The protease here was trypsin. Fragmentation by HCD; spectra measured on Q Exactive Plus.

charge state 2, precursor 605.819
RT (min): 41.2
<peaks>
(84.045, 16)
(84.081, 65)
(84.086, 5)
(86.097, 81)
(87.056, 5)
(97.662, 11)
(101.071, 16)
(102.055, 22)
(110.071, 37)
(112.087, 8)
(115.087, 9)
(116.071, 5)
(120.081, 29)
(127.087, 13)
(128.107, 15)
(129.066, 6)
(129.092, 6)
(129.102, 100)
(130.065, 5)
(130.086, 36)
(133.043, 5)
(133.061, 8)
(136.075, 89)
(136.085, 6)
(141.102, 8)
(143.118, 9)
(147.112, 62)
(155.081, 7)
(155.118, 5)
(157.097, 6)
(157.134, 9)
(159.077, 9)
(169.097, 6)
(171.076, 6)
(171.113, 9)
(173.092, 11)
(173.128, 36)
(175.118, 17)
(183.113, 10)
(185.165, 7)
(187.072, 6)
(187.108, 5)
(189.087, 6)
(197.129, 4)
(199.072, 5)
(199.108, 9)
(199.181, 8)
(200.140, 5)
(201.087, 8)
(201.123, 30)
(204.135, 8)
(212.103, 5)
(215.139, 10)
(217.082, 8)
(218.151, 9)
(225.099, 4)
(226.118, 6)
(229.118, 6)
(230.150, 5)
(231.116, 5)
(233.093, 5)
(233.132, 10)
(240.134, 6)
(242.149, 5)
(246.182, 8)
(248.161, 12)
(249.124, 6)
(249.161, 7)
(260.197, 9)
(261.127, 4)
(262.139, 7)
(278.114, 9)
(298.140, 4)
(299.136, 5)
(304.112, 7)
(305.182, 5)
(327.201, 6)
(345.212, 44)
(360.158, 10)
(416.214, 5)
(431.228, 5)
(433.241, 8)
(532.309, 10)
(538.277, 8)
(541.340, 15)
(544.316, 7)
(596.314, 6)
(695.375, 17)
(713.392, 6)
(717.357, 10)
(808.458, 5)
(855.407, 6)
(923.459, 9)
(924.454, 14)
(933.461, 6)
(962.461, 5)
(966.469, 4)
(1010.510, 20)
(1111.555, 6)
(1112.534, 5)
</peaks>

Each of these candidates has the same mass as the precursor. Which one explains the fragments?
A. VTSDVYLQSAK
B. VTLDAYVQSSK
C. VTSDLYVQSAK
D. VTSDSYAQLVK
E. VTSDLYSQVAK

VTSDLYVQSAK, candidate C.

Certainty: 99%
Annotation: y1 at 147.112, y2 at 218.151, y3 at 305.182, y4 at 433.241, y5 at 532.309, y6 at 695.375, y7 at 808.458, y9 at 1010.510, y10 at 1111.555, b2 at 201.123, y1-H2O at 129.102, y1-NH3 at 130.086, y2-H2O at 200.140, y4-NH3 at 416.214, b2-H2O at 183.113, a2 at 173.128, internal TSD at 304.112, imm Q-NH3 at 84.045, imm K-NH3 at 84.081, imm L/I at 86.097, imm Q at 101.071, imm Y at 136.075